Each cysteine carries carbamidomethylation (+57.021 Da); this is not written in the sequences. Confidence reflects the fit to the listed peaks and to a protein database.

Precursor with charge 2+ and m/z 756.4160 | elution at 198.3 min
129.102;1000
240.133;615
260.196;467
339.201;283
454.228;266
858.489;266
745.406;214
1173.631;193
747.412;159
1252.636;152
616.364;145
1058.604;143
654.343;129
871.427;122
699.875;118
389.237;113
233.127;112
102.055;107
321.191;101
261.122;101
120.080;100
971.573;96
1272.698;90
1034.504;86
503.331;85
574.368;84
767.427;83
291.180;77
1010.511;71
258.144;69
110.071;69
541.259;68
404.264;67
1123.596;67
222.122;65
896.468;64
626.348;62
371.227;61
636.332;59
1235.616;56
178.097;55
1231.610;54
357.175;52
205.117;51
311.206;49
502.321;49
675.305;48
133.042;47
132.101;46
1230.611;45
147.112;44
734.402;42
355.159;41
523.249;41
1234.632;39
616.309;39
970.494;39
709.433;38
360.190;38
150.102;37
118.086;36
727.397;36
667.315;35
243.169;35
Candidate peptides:
1. [Gln->pyro-Glu]-QKVDSLLENLEKI	firm
Mods: cyclisation to pyroglutamate on the N-terminus
Elemental formula: C67H114N16O23
Calculated monoisotopic mass: 1510.8243 Da
Peak labels: y1 132.101 | y2 260.196 | y3 389.237 | y4 502.321 | y5 616.364 | y6 745.406 | y7 858.489 | y8 971.573 | y9 1058.604 | y10 1173.631 | y11 1272.698 | b2 240.133 | b3 339.201 | b4 454.228 | b5 541.259 | b6 654.343 | b7 767.427 | b8 896.468 | b9 1010.511 | b10 1123.596 | b11 1252.636 | y2-NH3 243.169 | y3-H2O 371.227 | y6-H2O 727.397 | b2-H2O 222.122 | b3-H2O 321.191 | b5-H2O 523.249 | b6-H2O 636.332 | b11-H2O 1234.632 | b11-NH3 1235.616 | a3 311.206 | a6 626.348 | precursor-H2O(2+) 747.412 | internal EK 258.144 | internal LEN 357.175 | Imm-E 102.055

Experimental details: Species of origin: Homo sapiens. The study develops serial RNA interactome capture (serIC), repeated oligo-dT purification of UV-crosslinked poly(A) RNA-protein complexes, and applies it to nuclei of proliferating K562 cells to define the nuclear RNA-binding proteome. UV-crosslinked samples are compared with non-crosslinked controls across several replicate experiments. Whole proteomes of nuclear and cytoplasmic fractions are also measured for protein abundance. Sample conditions: strain: K562; material: nuclei; treatment: UV crosslinking; dose: 0.4 J/cm2 UVC; extract: serial poly(A) RNA interactome capture; method: nanoLC-MS/MS Q Exactive Plus, data-dependent; fraction: strong anion exchange pH 11. The spectra were recorded with HCD fragmentation.